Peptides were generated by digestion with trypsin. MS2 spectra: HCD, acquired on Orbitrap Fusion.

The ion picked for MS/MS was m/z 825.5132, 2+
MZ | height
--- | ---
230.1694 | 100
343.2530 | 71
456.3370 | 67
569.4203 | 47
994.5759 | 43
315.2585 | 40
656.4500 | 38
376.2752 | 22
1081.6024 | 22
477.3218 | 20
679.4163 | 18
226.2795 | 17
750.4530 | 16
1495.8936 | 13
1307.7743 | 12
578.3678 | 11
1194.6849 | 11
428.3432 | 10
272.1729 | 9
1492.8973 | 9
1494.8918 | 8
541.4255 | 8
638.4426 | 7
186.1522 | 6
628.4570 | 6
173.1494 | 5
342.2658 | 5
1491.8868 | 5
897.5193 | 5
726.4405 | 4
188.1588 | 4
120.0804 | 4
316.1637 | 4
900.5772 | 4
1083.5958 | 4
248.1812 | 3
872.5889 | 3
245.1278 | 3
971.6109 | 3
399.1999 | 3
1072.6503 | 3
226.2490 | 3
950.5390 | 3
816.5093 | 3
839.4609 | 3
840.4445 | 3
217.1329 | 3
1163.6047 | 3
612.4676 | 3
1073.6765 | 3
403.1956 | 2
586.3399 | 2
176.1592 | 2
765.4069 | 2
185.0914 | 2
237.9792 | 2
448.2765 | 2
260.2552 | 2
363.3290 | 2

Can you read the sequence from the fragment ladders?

The precursor sits at m/z 825.5132 with charge 2+, so the neutral mass is 1649.012 Da.

We read the y series from the C-terminus, starting from water plus a proton (19.018):
y1 376.2752: +357.2574 = K(+229.16)
y2 477.3218: +101.0466 = T
y3 578.3678: +101.0460 = T
y4 679.4163: +101.0485 = T
y5 750.4530: +71.0367 = A
y6 897.5193: +147.0663 = F
y7 994.5759: +97.0566 = P
y8 1081.6024: +87.0265 = S
y9 1194.6849: +113.0825 = L/I
y10 1307.7743: +113.0894 = L/I
Intact peptide (MH+) less the final y ion: 342.24 = L/I with the terminal +229.16

b-ion series, N-terminus onward, starting at 1.007 (a proton):
b1 343.2530: +342.2457 = L/I with the terminal +229.16
b2 456.3370: +113.0840 = L/I
b3 569.4203: +113.0833 = L/I
b4 656.4500: +87.0297 = S
b6 900.5772: +244.1272 = possibly F + P, or L/I + M (order not shown)
b7 971.6109: +71.0337 = A
b8 1072.6503: +101.0394 = T
End of the b ladder to MH+ - H2O: 559.36 = residues not identified by this step

Matched to [TMT6plex]-IILSPFATTTK[TMT6plex], 1649.017 Da calc. These steps cannot tell L from I.

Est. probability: 0.99
Assignments: [(120.08, "imm(F)"), (185.09, "int(SP)"), (217.13, "int(PF-CO)"), (230.17, "intact tag"), (245.13, "int(PF)"), (315.26, "a1"), (316.16, "int(PFA)"), (343.25, "b1"), (376.28, "y1"), (403.20, "int(SPFA)"), (428.34, "a2"), (456.34, "b2"), (477.32, "y2"), (541.43, "a3"), (569.42, "b3"), (578.37, "y3"), (628.46, "a4"), (638.44, "b4-H2O"), (656.45, "b4"), (679.42, "y4"), (750.45, "y5"), (816.51, "prec-H2O^2"), (897.52, "y6"), (900.58, "b6"), (971.61, "b7"), (994.58, "y7"), (1072.65, "b8"), (1081.60, "y8"), (1194.68, "y9"), (1307.77, "y10")]